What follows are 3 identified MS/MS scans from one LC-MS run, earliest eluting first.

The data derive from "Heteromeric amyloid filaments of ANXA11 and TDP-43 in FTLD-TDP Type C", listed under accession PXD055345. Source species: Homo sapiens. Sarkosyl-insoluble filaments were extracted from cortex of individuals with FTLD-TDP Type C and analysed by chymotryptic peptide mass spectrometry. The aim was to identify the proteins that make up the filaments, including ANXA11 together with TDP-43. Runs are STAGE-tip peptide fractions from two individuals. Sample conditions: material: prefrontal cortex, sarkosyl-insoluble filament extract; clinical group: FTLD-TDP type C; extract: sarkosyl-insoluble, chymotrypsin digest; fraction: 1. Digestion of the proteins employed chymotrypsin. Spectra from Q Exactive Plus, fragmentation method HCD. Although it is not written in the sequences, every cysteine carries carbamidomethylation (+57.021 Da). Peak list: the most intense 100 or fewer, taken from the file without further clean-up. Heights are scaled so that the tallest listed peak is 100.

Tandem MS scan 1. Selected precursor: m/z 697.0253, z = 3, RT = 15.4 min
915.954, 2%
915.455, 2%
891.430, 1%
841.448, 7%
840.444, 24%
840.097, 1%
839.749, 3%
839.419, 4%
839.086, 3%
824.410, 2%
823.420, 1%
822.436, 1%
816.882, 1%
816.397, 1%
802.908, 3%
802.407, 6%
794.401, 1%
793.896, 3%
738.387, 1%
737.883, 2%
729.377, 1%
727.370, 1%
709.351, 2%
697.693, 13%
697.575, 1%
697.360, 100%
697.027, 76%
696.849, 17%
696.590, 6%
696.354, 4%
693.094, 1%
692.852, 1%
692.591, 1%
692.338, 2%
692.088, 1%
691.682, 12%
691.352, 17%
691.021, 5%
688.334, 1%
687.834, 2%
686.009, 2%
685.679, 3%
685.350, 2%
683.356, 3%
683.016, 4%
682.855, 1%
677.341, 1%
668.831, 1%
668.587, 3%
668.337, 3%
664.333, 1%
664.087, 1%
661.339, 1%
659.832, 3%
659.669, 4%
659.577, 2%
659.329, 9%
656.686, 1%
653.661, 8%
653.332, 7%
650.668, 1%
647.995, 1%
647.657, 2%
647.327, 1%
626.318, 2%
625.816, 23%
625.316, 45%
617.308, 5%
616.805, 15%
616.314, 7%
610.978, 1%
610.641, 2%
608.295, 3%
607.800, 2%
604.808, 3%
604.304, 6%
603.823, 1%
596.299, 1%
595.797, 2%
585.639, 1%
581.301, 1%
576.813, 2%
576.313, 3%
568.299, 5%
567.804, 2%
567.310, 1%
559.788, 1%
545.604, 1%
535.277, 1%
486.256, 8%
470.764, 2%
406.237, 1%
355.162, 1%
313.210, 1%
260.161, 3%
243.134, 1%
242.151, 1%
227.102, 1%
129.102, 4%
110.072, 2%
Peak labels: 260.161 is y2+; 486.256 is y4+; 840.444 is y7+; 313.210 is b2+; 406.237 is b6++; 470.764 is b7++; 567.804 is b9++; 625.316 is b10++; 737.883 is b12++; 802.407 is b13++; 915.455 is b15++; 242.151 is y2-H2O+; 243.134 is y2-NH3+; 822.436 is y7-H2O+; 823.420 is y7-NH3+; 616.314 is b10-H2O++; 616.805 is b10-NH3++; 729.377 is b12-NH3++; 793.896 is b13-NH3++; 691.021 is p-H2O+++; 691.352 is p-NH3+++; 697.027 is p+++; 227.102 is EP internal; 355.162 is PEQ internal; 709.351 is PKEPEQ internal; 110.072 is imm(H); 617.308 is b10-NH3++ iso1; 625.816 is b10++ iso1; 626.318 is b10++ iso2; 691.682 is p-NH3+++ iso1; 697.360 is p+++ iso1; 697.693 is p+++ iso2; 738.387 is b12++ iso1; 794.401 is b13-NH3++ iso1; 802.908 is b13++ iso1; 841.448 is y7+ iso1; 915.954 is b15++ iso1
Leading candidate: RRRRGEEGHDPKEPEQL
Probability: 0.99
Next best: none
Chemical formula: C85H141N33O29; Explained intensity: 71%; Cleavages seen: 8 of 16; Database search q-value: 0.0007; Organism: Homo sapiens; Order not fixed by the main ion series: R3-E6, G8-H9, P11-K12, P14-E15, Q16-L17

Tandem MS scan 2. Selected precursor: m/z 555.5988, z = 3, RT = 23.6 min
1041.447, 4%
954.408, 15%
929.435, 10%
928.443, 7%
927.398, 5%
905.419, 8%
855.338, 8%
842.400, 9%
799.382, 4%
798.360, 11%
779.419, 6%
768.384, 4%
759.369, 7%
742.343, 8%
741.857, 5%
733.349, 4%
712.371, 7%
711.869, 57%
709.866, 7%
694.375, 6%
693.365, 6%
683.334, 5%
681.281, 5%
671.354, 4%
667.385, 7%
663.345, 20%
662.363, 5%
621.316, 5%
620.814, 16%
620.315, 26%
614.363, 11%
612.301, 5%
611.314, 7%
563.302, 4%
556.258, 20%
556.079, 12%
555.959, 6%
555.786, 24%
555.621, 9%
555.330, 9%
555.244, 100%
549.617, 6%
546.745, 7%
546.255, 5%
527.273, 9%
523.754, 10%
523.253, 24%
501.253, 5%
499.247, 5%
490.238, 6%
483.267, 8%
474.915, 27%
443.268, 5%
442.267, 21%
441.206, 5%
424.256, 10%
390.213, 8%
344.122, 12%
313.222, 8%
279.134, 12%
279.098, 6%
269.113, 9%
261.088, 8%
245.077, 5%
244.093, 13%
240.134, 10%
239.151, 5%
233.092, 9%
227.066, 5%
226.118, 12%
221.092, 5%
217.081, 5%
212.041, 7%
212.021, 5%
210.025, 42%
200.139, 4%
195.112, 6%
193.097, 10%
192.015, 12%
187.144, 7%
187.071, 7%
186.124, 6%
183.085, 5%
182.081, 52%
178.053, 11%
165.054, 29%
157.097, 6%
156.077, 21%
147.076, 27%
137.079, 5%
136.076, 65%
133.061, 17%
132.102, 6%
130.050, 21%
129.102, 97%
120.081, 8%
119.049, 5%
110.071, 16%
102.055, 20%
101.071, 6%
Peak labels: 182.081 is y1+; 200.139 is b2+; 313.222 is b3+; 442.267 is b4+; 667.385 is b6+; 620.315 is b11++; 741.857 is b13++; 279.098 is y2-NH3+; 424.256 is b4-H2O+; 611.314 is b11-H2O++; 733.349 is b13-NH3++; 612.301 is PQKEE internal; 683.334 is PQKEEA internal; 101.071 is imm(Q); 102.055 is imm(E); 136.076 is imm(Y); 137.079 is imm(Y) iso1; 183.085 is y1+ iso1; 443.268 is b4+ iso1; 620.814 is b11++ iso1; 621.316 is b11++ iso2
Leading candidate: KAIEPQKEEADENY picked at isotope +1
Probability: 0.99
Next best: none
Chemical formula: C71H110N18O28; Explained intensity: 22%; Cleavages seen: 6 of 13; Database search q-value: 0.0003; Organism: Homo sapiens; Order not fixed by the main ion series: K1-A2, P5-Q6, K7-D11, E12-N13

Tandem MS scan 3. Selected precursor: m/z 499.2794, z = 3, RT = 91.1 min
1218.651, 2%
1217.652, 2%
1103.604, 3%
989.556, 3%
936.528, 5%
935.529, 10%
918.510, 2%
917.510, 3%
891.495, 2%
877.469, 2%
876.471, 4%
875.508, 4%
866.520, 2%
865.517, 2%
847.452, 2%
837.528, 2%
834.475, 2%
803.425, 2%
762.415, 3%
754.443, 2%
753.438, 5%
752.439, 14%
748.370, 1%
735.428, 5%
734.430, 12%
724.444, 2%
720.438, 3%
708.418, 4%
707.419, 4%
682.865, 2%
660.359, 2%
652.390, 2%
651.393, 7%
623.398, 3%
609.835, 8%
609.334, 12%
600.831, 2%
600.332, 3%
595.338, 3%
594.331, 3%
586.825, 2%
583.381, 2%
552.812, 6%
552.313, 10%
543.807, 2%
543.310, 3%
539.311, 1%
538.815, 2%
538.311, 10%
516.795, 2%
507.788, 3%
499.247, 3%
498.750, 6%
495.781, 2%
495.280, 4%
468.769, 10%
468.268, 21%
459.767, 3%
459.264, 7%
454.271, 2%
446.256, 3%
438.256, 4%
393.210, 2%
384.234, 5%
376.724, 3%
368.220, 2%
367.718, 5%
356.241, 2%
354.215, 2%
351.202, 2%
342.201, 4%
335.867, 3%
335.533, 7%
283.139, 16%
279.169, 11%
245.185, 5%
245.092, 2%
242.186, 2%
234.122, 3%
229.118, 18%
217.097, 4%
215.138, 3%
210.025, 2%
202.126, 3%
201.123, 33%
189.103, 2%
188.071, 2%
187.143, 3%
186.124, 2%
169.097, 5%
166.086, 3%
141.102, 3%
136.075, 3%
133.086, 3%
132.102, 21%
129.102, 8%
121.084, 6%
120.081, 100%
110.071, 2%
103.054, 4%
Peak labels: 132.102 is y1+; 279.169 is y2+; 393.210 is y3+; 229.118 is b2+; 342.201 is b3+; 583.381 is b5+; 720.438 is b6+; 834.475 is b8+; 935.529 is b9+; 468.268 is b9++; 516.795 is b10++; 552.313 is b11++; 1217.652 is b12+; 609.334 is b12++; 682.865 is b13++; 917.510 is b9-H2O+; 459.264 is b9-H2O++; 507.788 is b10-H2O++; 543.310 is b11-H2O++; 600.332 is b12-H2O++; 201.123 is a2+; 141.102 is PA-CO internal; 169.097 is PA internal; 242.186 is IK internal; 283.139 is PAN internal; 110.071 is imm(H); 120.081 is imm(F); 121.084 is imm(F) iso1; 202.126 is a2+ iso1; 459.767 is b9-H2O++ iso1; 468.769 is b9++ iso1; 543.807 is b11-H2O++ iso1; 552.812 is b11++ iso1; 600.831 is b12-H2O++ iso1; 609.835 is b12++ iso1; 918.510 is b9-H2O+ iso1; 936.528 is b9+ iso1; 1218.651 is b12+ iso1
Leading candidate: DIIKLHGGTPANFL
Probability: 0.99
Next best: none
Chemical formula: C69H110N18O19; Explained intensity: 62%; Cleavages seen: 10 of 13; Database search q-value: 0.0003; Organism: Homo sapiens; Order not fixed by the main ion series: D1-I2, K4-L5